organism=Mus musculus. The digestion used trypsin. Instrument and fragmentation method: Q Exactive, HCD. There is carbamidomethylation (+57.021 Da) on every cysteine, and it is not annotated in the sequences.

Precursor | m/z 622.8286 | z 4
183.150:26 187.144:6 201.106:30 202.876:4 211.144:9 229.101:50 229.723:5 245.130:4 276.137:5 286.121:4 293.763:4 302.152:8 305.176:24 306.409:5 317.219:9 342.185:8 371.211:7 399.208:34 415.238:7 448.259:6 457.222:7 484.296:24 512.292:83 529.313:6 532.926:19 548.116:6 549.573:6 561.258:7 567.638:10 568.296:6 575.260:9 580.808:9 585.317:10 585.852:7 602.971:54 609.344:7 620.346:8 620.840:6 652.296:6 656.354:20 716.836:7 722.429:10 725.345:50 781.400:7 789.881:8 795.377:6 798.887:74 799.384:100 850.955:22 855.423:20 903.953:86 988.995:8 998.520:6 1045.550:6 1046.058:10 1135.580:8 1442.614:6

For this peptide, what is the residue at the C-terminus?
Lysine, K.

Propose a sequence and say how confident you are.
  GIPMIGIPLFGEQHDNIAHMVAK | 0.99

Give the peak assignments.
317.219 y3
448.259 y4
585.317 y5
656.354 y6
998.520 y9
1135.580 y10
568.296 y10²⁺
725.345 y13²⁺
798.887 y14²⁺
532.926 y14³⁺
855.423 y15²⁺
903.953 y16²⁺
602.971 y16³⁺
988.995 y18²⁺
1045.550 y19²⁺
399.208 b4
512.292 b5
781.400 b22³⁺
716.836 y13-NH3²⁺
789.881 y14-H2O²⁺
371.211 a4
484.296 a5
183.150 internal IP-CO
201.106 internal PM-CO
211.144 internal IP
229.101 internal PM
302.152 internal MIG
342.185 internal IPM
415.238 internal MIGI
609.344 internal PMIGIP
799.384 y14²⁺ iso1
1046.058 y19²⁺ iso1

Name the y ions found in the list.
y3, y4, y5, y6, y9, y10, y13, y14, y15, y16, y18 and y19.

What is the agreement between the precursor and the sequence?
Calculated m/z: 622.8264; error: +3.5 ppm.

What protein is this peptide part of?
UDP-glucuronosyltransferase 2B17 (Ugt2b17, P17717), residues 388 to 410 (not unique: other genes encoding it, 4).

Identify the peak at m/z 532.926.
At m/z 532.926 the ion is y14³⁺, which denotes the last 14 residues (FGEQHDNIAHMVAK), charge 3+.